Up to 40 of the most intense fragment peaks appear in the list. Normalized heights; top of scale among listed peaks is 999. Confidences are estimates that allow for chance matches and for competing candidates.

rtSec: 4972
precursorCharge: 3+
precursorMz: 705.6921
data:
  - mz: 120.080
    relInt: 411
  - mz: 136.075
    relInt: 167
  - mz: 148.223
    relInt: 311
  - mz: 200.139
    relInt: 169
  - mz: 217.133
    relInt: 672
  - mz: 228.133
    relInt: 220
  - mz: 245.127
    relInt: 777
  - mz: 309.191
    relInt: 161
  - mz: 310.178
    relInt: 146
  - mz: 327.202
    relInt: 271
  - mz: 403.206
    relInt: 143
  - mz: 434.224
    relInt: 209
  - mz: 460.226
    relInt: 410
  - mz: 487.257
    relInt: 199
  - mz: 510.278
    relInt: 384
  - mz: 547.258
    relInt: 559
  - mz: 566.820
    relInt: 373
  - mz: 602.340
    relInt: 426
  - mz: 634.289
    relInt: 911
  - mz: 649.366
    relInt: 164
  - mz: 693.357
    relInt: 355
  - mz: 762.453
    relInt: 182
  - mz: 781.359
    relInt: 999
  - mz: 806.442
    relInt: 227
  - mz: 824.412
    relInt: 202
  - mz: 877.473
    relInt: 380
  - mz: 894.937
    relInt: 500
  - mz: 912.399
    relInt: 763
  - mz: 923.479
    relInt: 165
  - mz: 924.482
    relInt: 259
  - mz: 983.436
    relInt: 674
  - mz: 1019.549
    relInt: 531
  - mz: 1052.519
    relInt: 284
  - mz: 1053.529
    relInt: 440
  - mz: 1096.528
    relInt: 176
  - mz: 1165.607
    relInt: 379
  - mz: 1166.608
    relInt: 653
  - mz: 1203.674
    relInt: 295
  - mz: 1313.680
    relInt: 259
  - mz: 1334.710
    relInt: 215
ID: QVVPPQLQEIAMFSSGGGGGR (prob. 0.99)
PTMs: none
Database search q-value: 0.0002
Precursor neutral mass: 2114.054 Da
Residues the ladder does not order: Q1-V2, P4-Q6, Q8-E9, G17-R21
Marked peaks: y5 403.206, y6 460.226, y7 547.258, y8 634.289, y9 781.359, y10 912.399, y11 983.436, y12 1096.528, y18^2 894.937, b2 228.133, b3 327.202, b6 649.366, b7 762.453, b9 1019.549, b11 1203.674, b12 1334.710, b3-H2O 309.191, b3-NH3 310.178, a2 200.139, PPQLQE internal 693.357, imm F 120.080

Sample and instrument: The study's record names Yarrowia lipolytica and Rhodotorula toruloides. Digestion of the proteins employed trypsin. Fragmentation | HCD.